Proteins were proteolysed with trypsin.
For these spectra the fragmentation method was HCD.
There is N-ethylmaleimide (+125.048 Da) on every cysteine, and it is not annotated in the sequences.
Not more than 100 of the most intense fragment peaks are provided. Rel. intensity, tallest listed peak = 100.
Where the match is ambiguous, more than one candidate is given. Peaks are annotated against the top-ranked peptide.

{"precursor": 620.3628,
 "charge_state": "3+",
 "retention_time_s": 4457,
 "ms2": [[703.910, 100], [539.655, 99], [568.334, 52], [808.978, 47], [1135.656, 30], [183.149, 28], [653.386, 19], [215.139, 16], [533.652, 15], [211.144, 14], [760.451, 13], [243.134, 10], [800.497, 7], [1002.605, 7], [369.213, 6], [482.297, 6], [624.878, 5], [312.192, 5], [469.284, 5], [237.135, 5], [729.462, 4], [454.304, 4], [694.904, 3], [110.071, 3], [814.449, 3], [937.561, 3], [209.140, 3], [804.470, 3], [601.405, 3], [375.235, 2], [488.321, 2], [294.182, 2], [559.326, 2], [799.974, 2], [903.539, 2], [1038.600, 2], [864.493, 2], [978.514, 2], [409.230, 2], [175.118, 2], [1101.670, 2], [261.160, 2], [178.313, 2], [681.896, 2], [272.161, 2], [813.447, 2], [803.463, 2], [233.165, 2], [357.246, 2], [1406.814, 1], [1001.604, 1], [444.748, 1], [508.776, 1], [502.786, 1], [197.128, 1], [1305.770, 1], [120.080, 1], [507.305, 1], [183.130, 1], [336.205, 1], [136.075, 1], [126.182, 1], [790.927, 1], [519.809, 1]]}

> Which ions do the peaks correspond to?
| m/z | ion |
|---|---|
| 175.12 | y1 +R |
| 375.24 | y3 +SL |
| 488.32 | y4 +L |
| 601.41 | y5 +L |
| 729.46 | y6 +Q |
| 800.50 | y7 +A |
| 937.56 | y8 +H |
| 469.28 | y8(2+) |
| 1038.60 | y9 +T |
| 519.81 | y9(2+) |
| 1135.66 | y10 +P |
| 568.33 | y10(2+) |
| 624.88 | y11(2+) +I |
| 1305.77 | y12 +G |
| 653.39 | y12(2+) |
| 1406.81 | y13 +T |
| 703.91 | y13(2+) |
| 760.45 | y14(2+) +I |
| 507.31 | y14(3+) |
| 808.98 | y15(2+) +P |
| 539.66 | y15(3+) |
| 243.13 | b2 +LE |
| 559.33 | y10-H2O(2+) |
| 694.90 | y13-H2O(2+) |
| 799.97 | y15-H2O(2+) |
| 864.49 | y16-H2O(2+) |
| 803.46 | b8-H2O |
| 215.14 | a2 |
| 312.19 | a3 |
| 183.15 | internal PI-CO |
| 211.14 | internal PI |
| 272.16 | internal ITG |
| 369.21 | internal PITG |
| 482.30 | internal PITGI |
| 110.07 | H immonium |

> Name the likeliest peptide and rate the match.
LEPITGIPTHAQLLSLR (very high, 99%)